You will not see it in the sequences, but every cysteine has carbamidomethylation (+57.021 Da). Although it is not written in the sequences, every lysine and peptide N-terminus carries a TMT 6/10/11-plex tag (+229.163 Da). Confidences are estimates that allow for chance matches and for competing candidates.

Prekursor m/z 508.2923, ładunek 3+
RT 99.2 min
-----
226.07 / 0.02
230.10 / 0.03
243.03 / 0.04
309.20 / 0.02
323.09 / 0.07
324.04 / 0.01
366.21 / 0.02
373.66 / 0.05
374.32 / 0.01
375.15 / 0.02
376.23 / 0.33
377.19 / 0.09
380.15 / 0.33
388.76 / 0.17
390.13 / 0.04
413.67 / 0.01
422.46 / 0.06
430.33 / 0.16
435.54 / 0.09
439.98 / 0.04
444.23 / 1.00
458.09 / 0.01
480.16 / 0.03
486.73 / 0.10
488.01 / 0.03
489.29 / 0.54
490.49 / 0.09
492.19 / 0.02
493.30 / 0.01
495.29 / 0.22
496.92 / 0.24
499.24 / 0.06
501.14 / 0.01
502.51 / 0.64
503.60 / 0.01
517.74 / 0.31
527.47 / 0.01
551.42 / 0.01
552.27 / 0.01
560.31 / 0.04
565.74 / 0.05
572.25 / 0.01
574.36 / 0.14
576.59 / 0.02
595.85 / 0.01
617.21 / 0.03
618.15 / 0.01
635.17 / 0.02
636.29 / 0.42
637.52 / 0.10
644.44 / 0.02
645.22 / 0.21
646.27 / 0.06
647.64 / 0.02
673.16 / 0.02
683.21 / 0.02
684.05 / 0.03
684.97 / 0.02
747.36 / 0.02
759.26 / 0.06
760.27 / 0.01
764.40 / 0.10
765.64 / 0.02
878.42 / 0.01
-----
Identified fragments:
y1: 376.23
y2: 489.29
y3: 636.29
y4: 764.40
y5: 878.42
b3: 645.22
b3 2+: 323.09
b4: 759.26
b4 2+: 380.15
b5 2+: 444.23
b6 2+: 517.74
b7 2+: 574.36
y4-NH3: 747.36
a2: 480.16
a3: 617.21
b5-H2O 2+ or b5-NH3 2+: 435.54
prec-H2O 3+: 502.51
y2 iso1: 490.49
b3 iso1: 646.27
b4 iso1: 760.27
Putative peptide: FMHNQFLK 0.99
Modified residues: only the fixed ones; Molecular formula: C66[13C]8H113N15[15N]2O15S; Monoisotopic mass: 1521.8532 Da; Explained intensity: 69%; Order not fixed by the main ion series: F1-H3

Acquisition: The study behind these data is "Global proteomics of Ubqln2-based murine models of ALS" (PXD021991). Species in the dataset: Homo sapiens and Mus musculus. Experimental condition: material: hippocampus; tmt channels: Ubqln2 knockout and wild type littermates mixed; method: TMT10-plex SPS-MS3, Orbitrap Fusion; fraction: 10. Enzymatic digestion was performed using trypsin. Ion dissociation was performed by CID. Expect fragment mass errors of up to 0.5 m/z.